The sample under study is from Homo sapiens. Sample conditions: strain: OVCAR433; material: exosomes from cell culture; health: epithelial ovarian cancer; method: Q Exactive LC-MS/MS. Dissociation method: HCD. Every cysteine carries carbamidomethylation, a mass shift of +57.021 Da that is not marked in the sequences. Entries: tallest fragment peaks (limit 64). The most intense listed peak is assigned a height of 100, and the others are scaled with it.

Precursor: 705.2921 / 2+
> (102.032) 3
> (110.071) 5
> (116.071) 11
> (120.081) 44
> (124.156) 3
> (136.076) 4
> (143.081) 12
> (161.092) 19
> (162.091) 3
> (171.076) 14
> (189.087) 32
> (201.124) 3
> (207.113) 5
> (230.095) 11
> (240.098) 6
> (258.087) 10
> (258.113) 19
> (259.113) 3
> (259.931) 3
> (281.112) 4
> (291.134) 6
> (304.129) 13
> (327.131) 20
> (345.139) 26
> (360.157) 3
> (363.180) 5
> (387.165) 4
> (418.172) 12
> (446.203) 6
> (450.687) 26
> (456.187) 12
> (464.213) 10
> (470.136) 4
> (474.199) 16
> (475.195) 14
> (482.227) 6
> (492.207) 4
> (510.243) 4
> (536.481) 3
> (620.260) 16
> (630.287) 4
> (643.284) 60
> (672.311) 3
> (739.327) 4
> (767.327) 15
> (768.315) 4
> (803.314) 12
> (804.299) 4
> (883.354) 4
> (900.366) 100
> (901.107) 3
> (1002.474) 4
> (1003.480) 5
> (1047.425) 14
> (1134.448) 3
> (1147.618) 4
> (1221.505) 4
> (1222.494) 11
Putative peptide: STSSFPCPAGHFN[+0.9840], 99%
Modifications: deamidation on N13 | Precursor mass error: -1.5 ppm | Matched intensity: 59% | Bonds covered: 7 of 12 | From protein: Galectin-3-binding protein (LGALS3BP, Q08380) | Protein's organism: Homo sapiens | Order not shown by the fragments: S1-T2, S3-F5, P8-A9, F12-N13
Labelled peaks: imm H (110.07), imm F (120.08), a2+ (161.09), b2-H2O+ (171.08), b2+ (189.09), y2+ (281.11), b4-H2O+ (345.14), PAGH internal (363.18), y3+ (418.17), y8++ (450.69), y4+ (475.20), b5-H2O+ (492.21), PAGHF internal (510.24), PCPAGH internal (620.26), y6+ (643.28), y7+ (803.31), y8+ (900.37), y11+ (1221.51)